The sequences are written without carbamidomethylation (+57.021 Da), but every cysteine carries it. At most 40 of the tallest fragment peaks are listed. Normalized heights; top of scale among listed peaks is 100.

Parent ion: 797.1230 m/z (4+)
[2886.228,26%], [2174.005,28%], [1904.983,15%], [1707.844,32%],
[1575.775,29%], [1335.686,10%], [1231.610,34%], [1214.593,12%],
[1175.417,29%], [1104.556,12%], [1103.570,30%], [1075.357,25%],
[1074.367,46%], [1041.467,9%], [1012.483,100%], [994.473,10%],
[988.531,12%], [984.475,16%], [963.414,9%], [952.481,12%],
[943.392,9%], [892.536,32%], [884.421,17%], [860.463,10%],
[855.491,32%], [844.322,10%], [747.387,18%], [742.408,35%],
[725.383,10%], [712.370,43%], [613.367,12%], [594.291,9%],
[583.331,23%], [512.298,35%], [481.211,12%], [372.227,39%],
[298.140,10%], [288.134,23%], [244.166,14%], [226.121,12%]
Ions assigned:
747.39	y6
860.46	y7 +L
988.53	y8 +Q
1103.57	y9 +D
1231.61	y10 +Q
2174.01	y18
512.30	b5
583.33	b6 +A
712.37	b7 +E
884.42	b9 +N(deam)G
1012.48	b10 +Q
1214.59	y10-NH3
994.47	b10-H2O
226.12	QP internal
298.14	PEA internal
Hits:
- RAQGVAEN(deam)GQPEAEECQVQDQLEQTLEK: highly likely, 85%
Elemental formula: C129H209N39O53S
Calculated mass: 3184.4579 Da
Error: +1.6 ppm
Backbone bonds with an ion: 10 of 27
Precursor neutral mass: 3184.463 Da
Order not fixed by the main ion series: R1-V5, N8-G9, P11-V18, E23-K28

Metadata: The sample originates from Danio rerio. Conditions of this sample: material: regenerating mandible tissue. The proteins were cleaved with trypsin. Acquisition instrument: Q Exactive HF. Fragment peaks have been charge-reduced to 1+ wherever their charge could be determined.